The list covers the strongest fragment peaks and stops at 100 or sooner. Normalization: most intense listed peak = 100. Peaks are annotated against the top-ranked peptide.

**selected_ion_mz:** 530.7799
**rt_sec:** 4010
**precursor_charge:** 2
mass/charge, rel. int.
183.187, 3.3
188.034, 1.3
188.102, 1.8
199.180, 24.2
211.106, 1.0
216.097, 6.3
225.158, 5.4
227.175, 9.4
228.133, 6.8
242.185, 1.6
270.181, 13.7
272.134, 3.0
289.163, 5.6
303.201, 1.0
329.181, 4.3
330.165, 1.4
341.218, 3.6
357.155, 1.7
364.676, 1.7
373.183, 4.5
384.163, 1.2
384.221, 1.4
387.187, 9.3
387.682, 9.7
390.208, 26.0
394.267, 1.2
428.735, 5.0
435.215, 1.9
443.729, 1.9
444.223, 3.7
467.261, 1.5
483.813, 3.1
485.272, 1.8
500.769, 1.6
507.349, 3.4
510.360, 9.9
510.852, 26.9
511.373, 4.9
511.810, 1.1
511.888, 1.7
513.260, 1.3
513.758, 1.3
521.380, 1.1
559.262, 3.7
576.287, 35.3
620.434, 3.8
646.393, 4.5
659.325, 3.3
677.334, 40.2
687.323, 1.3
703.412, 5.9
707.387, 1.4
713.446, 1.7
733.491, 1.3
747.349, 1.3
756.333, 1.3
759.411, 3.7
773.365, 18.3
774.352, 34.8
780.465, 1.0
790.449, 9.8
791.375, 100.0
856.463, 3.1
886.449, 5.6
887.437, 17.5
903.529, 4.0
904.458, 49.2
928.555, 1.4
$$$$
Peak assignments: {"289.16": "y2", "390.21": "y3", "576.29": "y4", "677.33": "y5", "791.38": "y6", "904.46": "y7", "270.18": "b2", "384.22": "b3", "485.27": "b4", "886.45": "b7", "272.13": "y2-17", "373.18": "y3-17", "559.26": "y4-17", "659.33": "y5-18", "330.17": "y5-18^2", "773.37": "y6-18", "774.35": "y6-17", "387.19": "y6-18^2", "387.68": "y6-17^2", "887.44": "y7-17", "443.73": "y7-18^2", "444.22": "y7-17^2", "467.26": "b4-18", "242.19": "a2", "188.10": "int. NT-28", "216.10": "int. NT", "228.13": "int. LN", "329.18": "int. LNT"}
ID: (+43.01)-LLNTWTNR
Chance of being right: 0.99
Runners-up: -
Modifications: carbamylation on the N-terminus | Calculated mass: 1059.5461 Da | Mass error: -0.8 ppm | Cleavages seen: 7 of 7 | Protein match: DNA-dependent protein kinase catalytic subunit (PRKDC, P78527) | Residues whose order the peaks leave open: none

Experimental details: Origin (species): Homo sapiens. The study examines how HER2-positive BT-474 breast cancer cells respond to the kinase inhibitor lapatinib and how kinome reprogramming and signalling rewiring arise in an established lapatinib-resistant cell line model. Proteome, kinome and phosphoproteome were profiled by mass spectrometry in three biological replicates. Conditions of this sample: strain: BT-474; material: cultured breast cancer cells; extract: full proteome, hydrophilic strong anion exchange fractionation; fraction: 2. The protein sample was treated with trypsin for digestion. Fragmentation by HCD.